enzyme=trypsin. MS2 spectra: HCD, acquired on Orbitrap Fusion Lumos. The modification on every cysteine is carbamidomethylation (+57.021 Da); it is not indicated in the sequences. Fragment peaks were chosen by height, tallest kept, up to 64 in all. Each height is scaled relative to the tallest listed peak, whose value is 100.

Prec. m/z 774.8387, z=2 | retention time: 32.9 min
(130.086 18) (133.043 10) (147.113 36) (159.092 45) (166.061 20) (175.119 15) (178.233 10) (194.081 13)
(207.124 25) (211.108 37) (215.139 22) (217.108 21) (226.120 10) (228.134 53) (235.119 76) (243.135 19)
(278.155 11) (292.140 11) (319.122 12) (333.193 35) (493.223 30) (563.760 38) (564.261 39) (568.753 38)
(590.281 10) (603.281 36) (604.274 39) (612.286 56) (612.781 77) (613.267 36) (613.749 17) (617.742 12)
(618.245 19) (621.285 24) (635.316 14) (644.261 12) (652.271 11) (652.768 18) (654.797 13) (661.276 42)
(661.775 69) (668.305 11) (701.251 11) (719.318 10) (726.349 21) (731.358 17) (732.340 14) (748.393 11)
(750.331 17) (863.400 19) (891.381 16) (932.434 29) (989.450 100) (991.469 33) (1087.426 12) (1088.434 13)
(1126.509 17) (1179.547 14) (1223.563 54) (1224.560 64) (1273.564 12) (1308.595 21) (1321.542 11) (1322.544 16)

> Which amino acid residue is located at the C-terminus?
Lysine, symbol K.

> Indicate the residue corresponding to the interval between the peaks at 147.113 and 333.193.
The distance between the peaks is 186.080, which fits the residue mass of tryptophan (W), 186.079.

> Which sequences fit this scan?
#1 VQPHGS(+79.97)LEQCWK [99%]

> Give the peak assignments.
989.450 is y8-H3PO4, 235.119 is int(PH), 1224.560 is y10-H3PO4 isotope, 612.286 is y10-H3PO4++, 1223.563 is y10-H3PO4, 228.134 is b2, 159.092 is Imm-W, 661.276 is y10++, 564.261 is y9-H3PO4++ isotope, 563.760 is y9-H3PO4++, 211.108 is b2-NH3, 147.113 is y1, 333.193 is y2, 493.223 is y3, 932.434 is y7-H3PO4, 207.124 is int(PH-CO), 621.285 is y4, 215.139 is int(LE-CO), 863.400 is y6, 243.135 is int(LE), 652.768 is y10-NH3++, 130.086 is y1-NH3, 1126.509 is y9-H3PO4, 750.331 is y5, 1322.544 is y10 isotope, 1088.434 is y8 isotope, 1087.426 is y8, 652.271 is y10-H2O++, 1321.542 is y10, 292.140 is int(PHG), 133.043 is Imm-C(cam), 226.120 is int(QP)

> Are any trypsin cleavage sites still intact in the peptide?
Zero missed sites.

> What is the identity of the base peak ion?
It is y8-H3PO4 at m/z 989.450: the last 8 residues (GSLEQCWK), charge 1+ after loss of phosphoric acid.